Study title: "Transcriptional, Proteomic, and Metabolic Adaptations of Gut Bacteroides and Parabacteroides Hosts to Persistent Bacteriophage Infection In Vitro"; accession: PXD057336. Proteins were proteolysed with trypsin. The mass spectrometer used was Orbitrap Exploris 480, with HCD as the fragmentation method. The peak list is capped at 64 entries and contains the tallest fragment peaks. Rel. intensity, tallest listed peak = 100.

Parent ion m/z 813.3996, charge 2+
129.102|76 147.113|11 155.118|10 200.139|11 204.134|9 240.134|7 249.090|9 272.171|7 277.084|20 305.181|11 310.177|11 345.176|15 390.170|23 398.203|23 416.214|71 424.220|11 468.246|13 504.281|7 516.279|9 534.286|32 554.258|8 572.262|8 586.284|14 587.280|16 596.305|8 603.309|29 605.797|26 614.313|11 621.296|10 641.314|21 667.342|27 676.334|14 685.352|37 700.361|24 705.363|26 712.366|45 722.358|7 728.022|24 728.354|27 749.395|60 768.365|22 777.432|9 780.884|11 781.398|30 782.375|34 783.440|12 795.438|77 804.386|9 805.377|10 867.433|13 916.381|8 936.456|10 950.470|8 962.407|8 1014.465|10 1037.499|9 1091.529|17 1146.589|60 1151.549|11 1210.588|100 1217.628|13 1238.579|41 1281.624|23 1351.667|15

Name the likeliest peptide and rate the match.
SEKAPVM[+15.9949]VFSGTNSR, probability 0.99

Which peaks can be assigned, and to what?
345.176: b3, 398.203: b4-18, 416.214: b4, 605.797: y11(2+), 621.296: y6, 641.314: y12(2+), 705.363: y13(2+), 768.365: y7, 781.398: parent-64(2+), 867.433: y8, 950.470: y9-64, 1014.465: y9, 1146.589: y11-64, 1210.588: y11, 1217.628: y12-64, 1281.624: y12
Another precursor seems to contribute: M[+15.9949]EISNTSHPFYTGK/2 at m/z 814.37, with 147.113: y1, 204.134: y2, 277.084: b2, 305.181: y3, 390.170: b3, 468.246: y4, 712.366: y6, 916.381: b8, 936.456: y8, 1037.499: y9, 1151.549: y10, 1238.579: y11, 1351.667: y12